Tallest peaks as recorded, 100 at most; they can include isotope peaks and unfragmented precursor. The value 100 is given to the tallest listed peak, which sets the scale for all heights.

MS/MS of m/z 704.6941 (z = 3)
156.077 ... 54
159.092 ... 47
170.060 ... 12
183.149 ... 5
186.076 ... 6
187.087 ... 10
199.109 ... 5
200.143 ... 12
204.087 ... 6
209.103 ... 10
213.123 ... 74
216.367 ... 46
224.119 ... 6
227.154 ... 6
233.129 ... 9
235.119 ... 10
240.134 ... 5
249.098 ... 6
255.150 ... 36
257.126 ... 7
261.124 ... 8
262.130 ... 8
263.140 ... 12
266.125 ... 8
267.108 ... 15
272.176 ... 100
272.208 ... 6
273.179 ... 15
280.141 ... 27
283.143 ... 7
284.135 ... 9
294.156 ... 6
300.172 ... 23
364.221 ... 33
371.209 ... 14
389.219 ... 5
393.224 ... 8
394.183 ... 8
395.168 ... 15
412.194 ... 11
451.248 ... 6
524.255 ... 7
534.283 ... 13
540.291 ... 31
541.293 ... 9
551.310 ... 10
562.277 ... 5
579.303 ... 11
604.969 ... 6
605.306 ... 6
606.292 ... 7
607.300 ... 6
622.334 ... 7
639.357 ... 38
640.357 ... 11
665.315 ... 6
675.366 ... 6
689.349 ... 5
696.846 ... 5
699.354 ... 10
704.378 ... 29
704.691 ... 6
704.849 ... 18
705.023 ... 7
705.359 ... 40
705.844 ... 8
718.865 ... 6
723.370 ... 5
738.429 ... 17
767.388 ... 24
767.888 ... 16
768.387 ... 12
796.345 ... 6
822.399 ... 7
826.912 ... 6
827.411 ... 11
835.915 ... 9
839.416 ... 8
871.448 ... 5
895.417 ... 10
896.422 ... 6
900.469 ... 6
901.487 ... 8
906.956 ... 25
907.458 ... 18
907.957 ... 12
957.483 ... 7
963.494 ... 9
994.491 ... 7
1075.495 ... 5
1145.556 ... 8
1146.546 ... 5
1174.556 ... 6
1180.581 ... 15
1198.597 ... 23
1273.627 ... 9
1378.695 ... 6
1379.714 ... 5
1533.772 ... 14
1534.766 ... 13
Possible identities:
1. WIAAHPYKDEYVVKQQH (99%)
PTMs: none; Theoretical neutral mass: 2111.0589 Da; Precursor mass error: +0.8 ppm; Intensity explained: 58%; Backbone bonds with an ion: 15 of 16; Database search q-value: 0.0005
Assignments:
156.077: y1
159.092: immonium W
209.103: int. AH
233.129: int. PY-CO
235.119: int. HP
257.126: int. QQ
261.124: int. PY
262.130: y4-NH3^2
263.140: int. YV
266.125: y2-H2O
267.108: y2-NH3
272.176: a2
273.179: a2 isotope
280.141: int. AAH
284.135: y2
300.172: b2
371.209: b3
389.219: int. PYK
393.224: int. IAAH
394.183: y3-H2O
395.168: y3-NH3
412.194: y3
451.248: y7^2
540.291: y4
541.293: y4 isotope
551.310: a5
579.303: b5
604.969: y15^3
605.306: y15^3 isotope
606.292: b10^2
622.334: y5-NH3
639.357: y5
640.357: y5 isotope
704.691: prec^3
705.023: prec^3 isotope
718.865: y11^2
738.429: y6
767.388: y12^2
767.888: y12^2 isotope
768.387: y12^2 2nd isotope
826.912: y13-H2O^2
827.411: y13-NH3^2
835.915: y13^2
839.416: b7
871.448: y14^2
901.487: y7
906.956: y15^2
907.458: y15^2 isotope
907.957: y15^2 2nd isotope
963.494: y16^2
1145.556: y9
1533.772: y12
1534.766: y12 isotope

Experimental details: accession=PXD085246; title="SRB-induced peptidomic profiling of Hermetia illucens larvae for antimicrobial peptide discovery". Sample source (organism): Hermetia illucens. Sample conditions: material: whole larvae; time: fifth-instar larvae, 24 h after challenge; treatment: untreated control; extract: 8 M urea lysate, ultrafiltration filtrate (peptides). These peptides were analyzed without prior protease digestion. The fragmentation method was HCD, and the measurements were made on Q Exactive HF-X.